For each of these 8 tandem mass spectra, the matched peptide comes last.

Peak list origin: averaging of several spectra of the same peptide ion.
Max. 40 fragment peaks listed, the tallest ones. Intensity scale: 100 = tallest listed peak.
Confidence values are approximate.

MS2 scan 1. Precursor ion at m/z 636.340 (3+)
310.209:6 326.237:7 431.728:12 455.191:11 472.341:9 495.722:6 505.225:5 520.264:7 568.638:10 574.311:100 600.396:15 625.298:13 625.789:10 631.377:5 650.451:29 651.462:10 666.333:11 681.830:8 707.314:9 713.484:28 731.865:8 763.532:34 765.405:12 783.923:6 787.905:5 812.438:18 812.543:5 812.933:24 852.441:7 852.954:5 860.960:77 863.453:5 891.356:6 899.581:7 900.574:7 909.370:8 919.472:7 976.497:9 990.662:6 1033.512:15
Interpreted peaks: 472.341 is y4, 600.396 is y5 +Q, 713.484 is y6 +L, 812.543 is y7 +V, 899.581 is y8 +S, 783.923 is y14++, 812.438 is y15++ +G, 860.960 is y16++ +P, 574.311 is y16+++, 455.191 is b5, 852.441 is y16-NH3++, 326.237 is internal-LVL, 812.933 is y15++ isotope, 852.954 is y16-NH3++ isotope, 900.574 is y8 isotope
Putative IDs:
1. DAPGNLHGMDSVLQLVLK (confidence 99%)
PTMs: none

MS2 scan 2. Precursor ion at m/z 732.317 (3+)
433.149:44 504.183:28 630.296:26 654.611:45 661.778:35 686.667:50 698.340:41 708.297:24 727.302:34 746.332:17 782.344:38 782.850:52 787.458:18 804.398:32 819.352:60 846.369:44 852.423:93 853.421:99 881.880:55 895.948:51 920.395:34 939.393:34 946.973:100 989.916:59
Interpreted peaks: 819.352 is y7, 920.395 is y8 +T, 782.344 is y14++, 846.369 is y15++ +Q, 881.880 is y16++ +A, 939.393 is y17++ +D, 989.916 is y18++ +T, 433.149 is b4, 504.183 is b5 +A, 782.850 is y14++ isotope
Putative IDs:
1. DTTDAQLQAESDTFSEN(deam)GHK (confidence 90%)
PTMs: deamidation on N17

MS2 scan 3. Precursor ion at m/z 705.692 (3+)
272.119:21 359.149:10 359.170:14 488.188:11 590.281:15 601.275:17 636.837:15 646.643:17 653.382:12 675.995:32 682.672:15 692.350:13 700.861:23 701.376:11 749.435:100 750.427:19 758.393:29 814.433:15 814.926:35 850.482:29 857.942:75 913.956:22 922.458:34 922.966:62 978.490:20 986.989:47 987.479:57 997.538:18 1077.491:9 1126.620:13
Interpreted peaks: 749.435 is y6, 850.482 is y7 +T, 997.538 is y8 +F, 636.837 is y10++ +FQ, 700.861 is y11++ +Q, 814.433 is y13++ +LN, 857.942 is y14++ +S, 922.458 is y15++ +E, 986.989 is y16++ +E, 272.119 is b3 +AAE, 488.188 is b5 +ES, 601.275 is b6 +L, 692.350 is y11-NH3++, 913.956 is y15-NH3++, 978.490 is y16-NH3++, 750.427 is y6 isotope, 922.966 is y15++ isotope, 987.479 is y16++ isotope
Putative IDs:
1. AAEESLNQFQFTPQHLVR (confidence 99%)
PTMs: none

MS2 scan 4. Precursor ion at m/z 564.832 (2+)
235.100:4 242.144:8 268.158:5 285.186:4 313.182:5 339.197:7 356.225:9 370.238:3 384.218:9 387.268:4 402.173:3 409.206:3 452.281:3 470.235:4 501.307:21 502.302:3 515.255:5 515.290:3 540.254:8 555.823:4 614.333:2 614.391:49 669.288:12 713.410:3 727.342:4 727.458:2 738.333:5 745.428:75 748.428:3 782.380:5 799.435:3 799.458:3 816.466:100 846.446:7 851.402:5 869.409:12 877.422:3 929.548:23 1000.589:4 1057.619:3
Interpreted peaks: 387.268 is y3 +LVR, 501.307 is y4 +N, 614.391 is y5 +L, 745.428 is y6 +M, 816.466 is y7 +A, 929.548 is y8 +L, 1000.589 is y9 +A, 1057.619 is y10 +G, 313.182 is b4, 384.218 is b5 +A, 515.255 is b6 +M, 370.238 is y3-NH3, 799.435 is y7-NH3, 285.186 is a4, 356.225 is a5, 555.823 is precursor-H2O++, 242.144 is internal-GAL, 502.302 is y4 isotope
Putative IDs:
1. AGALAMLNLVR (confidence 99%)
PTMs: none

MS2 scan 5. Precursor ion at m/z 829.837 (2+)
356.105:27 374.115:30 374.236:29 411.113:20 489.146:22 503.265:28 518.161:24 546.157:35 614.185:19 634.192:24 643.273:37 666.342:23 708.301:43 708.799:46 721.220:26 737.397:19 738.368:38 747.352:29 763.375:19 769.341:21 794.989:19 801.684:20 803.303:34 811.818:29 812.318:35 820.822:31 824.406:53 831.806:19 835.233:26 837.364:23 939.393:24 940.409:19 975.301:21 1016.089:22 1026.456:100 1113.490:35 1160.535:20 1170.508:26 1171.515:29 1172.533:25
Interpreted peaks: 374.236 is y3 +NIK, 503.265 is y4 +E, 666.342 is y5 +Y, 737.397 is y6 +A, 824.406 is y7 +S, 1026.456 is y9 +SD, 1113.490 is y10 +S, 1170.508 is y11 +G, 643.273 is y12++ +D, 374.115 is b3 +DEE, 489.146 is b4 +D, 546.157 is b5 +G, 835.233 is b8 +SSD, 356.105 is b3-H2O, 975.301 is b10-H2O, 518.161 is a5, 820.822 is precursor-H2O++, 1171.515 is y11 isotope, 1172.533 is y11 2nd isotope
Putative IDs:
1. DEEDGSSDSAYENIK (confidence 99%)
PTMs: none

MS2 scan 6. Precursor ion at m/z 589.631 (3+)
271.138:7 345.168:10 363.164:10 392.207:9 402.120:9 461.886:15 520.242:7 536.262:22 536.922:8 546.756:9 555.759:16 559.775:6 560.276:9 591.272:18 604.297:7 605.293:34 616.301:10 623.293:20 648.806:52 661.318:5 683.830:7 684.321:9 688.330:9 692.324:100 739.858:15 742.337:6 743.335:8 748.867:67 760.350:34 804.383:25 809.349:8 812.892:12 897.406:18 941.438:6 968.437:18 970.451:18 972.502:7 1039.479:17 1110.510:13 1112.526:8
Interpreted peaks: 392.207 is y4, 623.293 is y7 +GSS, 760.350 is y8 +H, 897.406 is y9 +H, 968.437 is y10 +A, 1039.479 is y11 +A, 520.242 is y11++, 1110.510 is y12 +A, 555.759 is y12++, 605.293 is y13++ +V, 648.806 is y14++ +S, 692.324 is y15++ +S, 748.867 is y16++ +L, 812.892 is y17++ +Q, 271.138 is b3 +AAQ, 688.330 is b15++, 742.337 is y8-H2O, 546.756 is y12-H2O++, 739.858 is y16-H2O++, 804.383 is y17-NH3++, 345.168 is internal-SSVA
Putative IDs:
1. AAQLSSVAAAHHGSSSTGK (confidence 98%)
PTMs: none

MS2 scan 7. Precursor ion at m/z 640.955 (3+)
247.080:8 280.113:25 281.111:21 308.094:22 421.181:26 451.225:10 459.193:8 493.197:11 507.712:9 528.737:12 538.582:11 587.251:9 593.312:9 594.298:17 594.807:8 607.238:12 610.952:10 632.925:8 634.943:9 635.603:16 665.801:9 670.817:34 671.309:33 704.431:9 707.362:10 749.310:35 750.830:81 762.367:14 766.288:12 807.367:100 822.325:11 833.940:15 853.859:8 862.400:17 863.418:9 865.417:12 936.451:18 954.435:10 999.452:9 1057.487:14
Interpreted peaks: 493.197 is y4, 607.238 is y5 +N, 749.310 is y7 +AA, 862.400 is y8 +L, 999.452 is y9 +H, 528.737 is y10++ +G, 670.817 is y13++ +GQV, 750.830 is y14++ +C(cam), 807.367 is y15++ +L, 538.582 is y15+++, 308.094 is b2 +C(cam)F, 421.181 is b3 +L, 766.288 is b6 +C(cam)GQ, 280.113 is a2, 634.943 is precursor-H2O+++, 459.193 is internal-LC(cam)GQ, 671.309 is y13++ isotope
Putative IDs:
1. C(cam)FLC(cam)GQVGHLAANC(cam)EGK (confidence 99%)
PTMs: carbamidomethylation on C1, carbamidomethylation on C4 and carbamidomethylation on C14

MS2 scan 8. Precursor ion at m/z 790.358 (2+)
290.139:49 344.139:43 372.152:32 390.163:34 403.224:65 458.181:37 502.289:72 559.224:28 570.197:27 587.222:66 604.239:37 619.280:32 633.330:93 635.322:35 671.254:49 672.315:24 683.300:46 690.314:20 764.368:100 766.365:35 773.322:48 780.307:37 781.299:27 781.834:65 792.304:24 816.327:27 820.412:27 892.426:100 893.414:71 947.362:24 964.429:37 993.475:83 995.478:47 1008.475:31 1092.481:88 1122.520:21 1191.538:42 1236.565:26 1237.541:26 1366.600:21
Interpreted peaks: 290.139 is y2 +DR, 403.224 is y3 +L, 502.289 is y4 +V, 633.330 is y5 +M, 764.368 is y6 +M, 892.426 is y7 +Q, 993.475 is y8 +T, 1122.520 is y9 +E, 1236.565 is y10 +N, 683.300 is y11++ +E, 344.139 is b3 +DVE, 458.181 is b4 +N, 587.222 is b5 +E, 816.327 is b7 +TQ, 947.362 is b8 +M, 570.197 is b5-NH3, 559.224 is a5, 781.834 is precursor-NH3++
Putative IDs:
1. DVENETQMMVLDR (confidence 99%)
PTMs: none

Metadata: Sample source (organism): Zea mays. Peptide fragmentation: CID.